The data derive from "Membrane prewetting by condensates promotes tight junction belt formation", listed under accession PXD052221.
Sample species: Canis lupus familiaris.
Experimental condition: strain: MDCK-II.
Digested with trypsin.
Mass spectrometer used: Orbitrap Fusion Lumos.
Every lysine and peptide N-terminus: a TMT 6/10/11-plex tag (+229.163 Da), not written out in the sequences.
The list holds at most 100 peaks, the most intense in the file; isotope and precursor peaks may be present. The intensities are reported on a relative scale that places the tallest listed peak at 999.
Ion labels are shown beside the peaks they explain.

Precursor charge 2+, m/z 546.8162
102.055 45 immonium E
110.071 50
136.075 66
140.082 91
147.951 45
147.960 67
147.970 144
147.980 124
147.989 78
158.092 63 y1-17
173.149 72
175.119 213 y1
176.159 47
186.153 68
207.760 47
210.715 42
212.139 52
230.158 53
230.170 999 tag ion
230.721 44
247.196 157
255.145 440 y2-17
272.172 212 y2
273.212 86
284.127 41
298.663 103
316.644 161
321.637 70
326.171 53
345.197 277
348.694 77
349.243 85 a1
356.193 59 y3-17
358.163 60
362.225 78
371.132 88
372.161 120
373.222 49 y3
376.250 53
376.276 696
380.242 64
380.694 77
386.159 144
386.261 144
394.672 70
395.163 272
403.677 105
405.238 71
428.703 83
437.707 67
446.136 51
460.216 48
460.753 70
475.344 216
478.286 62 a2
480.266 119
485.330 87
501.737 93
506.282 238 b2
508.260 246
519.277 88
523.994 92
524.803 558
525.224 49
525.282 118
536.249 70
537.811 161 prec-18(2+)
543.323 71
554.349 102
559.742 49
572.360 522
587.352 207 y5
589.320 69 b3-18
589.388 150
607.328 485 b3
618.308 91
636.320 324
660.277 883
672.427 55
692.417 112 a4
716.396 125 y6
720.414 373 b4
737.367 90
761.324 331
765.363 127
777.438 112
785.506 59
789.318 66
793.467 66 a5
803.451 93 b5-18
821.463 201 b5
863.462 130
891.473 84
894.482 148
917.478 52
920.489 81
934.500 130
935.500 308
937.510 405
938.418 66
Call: FETLTPR - near certain
Calculated mass: 1091.6178 Da; Precursor error: +0.0 ppm; Explained intensity: 29%; Backbone bonds with an ion: 6 of 6; Taxon: Canis lupus; Residues whose order the peaks leave open: none